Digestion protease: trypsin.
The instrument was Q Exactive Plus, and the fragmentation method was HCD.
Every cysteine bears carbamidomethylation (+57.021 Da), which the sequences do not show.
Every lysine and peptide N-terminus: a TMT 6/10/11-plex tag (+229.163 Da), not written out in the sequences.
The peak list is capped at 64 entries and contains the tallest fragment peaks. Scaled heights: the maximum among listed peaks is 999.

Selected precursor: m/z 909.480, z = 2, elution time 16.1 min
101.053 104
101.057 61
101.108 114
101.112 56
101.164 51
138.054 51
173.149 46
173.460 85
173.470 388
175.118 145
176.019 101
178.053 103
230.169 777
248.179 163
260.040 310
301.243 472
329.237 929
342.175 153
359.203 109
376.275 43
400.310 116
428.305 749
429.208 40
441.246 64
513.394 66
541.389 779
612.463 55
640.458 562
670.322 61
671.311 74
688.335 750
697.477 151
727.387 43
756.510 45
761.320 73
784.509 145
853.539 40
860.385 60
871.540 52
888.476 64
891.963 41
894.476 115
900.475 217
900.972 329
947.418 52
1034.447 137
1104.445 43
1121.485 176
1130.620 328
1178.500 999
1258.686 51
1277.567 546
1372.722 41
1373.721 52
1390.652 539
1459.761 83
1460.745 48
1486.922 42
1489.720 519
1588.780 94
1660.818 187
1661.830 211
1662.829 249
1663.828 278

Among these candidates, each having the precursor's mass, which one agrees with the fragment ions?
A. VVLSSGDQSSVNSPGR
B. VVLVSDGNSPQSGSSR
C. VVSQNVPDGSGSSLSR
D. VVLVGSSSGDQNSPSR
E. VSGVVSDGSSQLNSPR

Candidate D, VVLVGSSSGDQNSPSR.

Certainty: high, 99%
Fragment ions:
mz,ion
175.118,y1
230.169,tag ion
301.243,a1
329.237,b1
342.175,y3-NH3
359.203,y3
400.310,a2
428.305,b2
429.208,y4-NH3
513.394,a3
541.389,b3
612.463,a4
640.458,b4
670.322,y6-H2O
671.311,y6-NH3
688.335,y6
697.477,b5
784.509,b6
853.539,b7-H2O
860.385,y8
871.540,b7
900.475,parent-H2O^2
900.972,parent-NH3^2
947.418,y9
1034.447,y10
1104.445,y11-NH3
1121.485,y11
1130.620,b10
1178.500,y12
1258.686,b11
1277.567,y13
1372.722,b12
1373.721,b12 iso1
1390.652,y14
1459.761,b13
1489.720,y15